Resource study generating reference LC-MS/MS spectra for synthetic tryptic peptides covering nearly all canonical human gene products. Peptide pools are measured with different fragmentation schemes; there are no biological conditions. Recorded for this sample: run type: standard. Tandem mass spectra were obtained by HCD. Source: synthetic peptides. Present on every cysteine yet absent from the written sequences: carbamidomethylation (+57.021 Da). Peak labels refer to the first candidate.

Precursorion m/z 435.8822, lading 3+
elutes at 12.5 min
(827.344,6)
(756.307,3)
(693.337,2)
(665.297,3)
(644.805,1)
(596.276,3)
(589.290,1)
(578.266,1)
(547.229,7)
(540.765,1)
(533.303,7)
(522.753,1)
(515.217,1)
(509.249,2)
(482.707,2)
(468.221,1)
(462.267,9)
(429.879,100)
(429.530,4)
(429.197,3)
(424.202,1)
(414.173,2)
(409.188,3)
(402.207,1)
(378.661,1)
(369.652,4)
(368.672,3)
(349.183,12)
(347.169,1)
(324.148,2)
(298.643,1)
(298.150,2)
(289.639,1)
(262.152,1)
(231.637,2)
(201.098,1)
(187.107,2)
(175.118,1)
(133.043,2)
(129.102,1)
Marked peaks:
175.118	y1
262.152	y2
349.183	y3
462.267	y4
231.637	y4²⁺
533.303	y5
693.337	y6
347.169	y6²⁺
540.765	y10²⁺
589.290	y11²⁺
522.753	b10²⁺
509.249	b5-NH3
596.276	b6-NH3
298.150	b6-H2O²⁺
298.643	b6-NH3²⁺
756.307	b7-NH3
378.661	b7-NH3²⁺
827.344	b8-NH3
414.173	b8-NH3²⁺
429.879	precursor-H2O³⁺
133.043	imm(C(cam))
Match: QPSRGSCALSSR (0.99)
Formula: C50H88N20O19S | Monoisotopic mass: 1304.6255 Da | Mass error: -0.6 ppm | Bond coverage: 8 of 11